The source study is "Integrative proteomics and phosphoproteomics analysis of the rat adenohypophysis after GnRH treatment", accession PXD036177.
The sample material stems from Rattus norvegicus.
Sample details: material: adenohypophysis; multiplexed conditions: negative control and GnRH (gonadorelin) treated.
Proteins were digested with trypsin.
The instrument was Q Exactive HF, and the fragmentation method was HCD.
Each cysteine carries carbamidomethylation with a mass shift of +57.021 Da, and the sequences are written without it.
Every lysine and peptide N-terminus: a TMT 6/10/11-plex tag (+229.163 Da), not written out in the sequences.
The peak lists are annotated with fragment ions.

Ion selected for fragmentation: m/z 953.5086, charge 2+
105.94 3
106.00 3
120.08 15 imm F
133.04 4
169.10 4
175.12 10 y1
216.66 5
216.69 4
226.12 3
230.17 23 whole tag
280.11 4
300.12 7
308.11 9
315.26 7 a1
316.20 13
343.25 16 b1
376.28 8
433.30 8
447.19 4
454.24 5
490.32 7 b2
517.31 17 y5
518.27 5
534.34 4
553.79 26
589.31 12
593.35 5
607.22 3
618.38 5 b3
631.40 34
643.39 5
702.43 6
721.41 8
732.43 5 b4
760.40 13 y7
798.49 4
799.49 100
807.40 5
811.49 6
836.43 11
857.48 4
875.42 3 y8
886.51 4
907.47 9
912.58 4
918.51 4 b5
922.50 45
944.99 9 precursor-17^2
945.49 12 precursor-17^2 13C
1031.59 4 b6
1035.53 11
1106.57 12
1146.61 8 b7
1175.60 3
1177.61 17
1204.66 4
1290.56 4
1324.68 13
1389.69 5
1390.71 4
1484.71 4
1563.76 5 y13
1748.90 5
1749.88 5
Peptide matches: {"LFQNWLDQDAVTAR": "secure, 99%"}
PTMs: only the fixed ones
Formula: C83[13C]4H133N22[15N]O25
Theoretical neutral mass: 1904.9948 Da
Precursor mass error: +4.1 ppm
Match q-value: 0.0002
Taxon: Rattus norvegicus
Precursor neutral mass: 1905.003 Da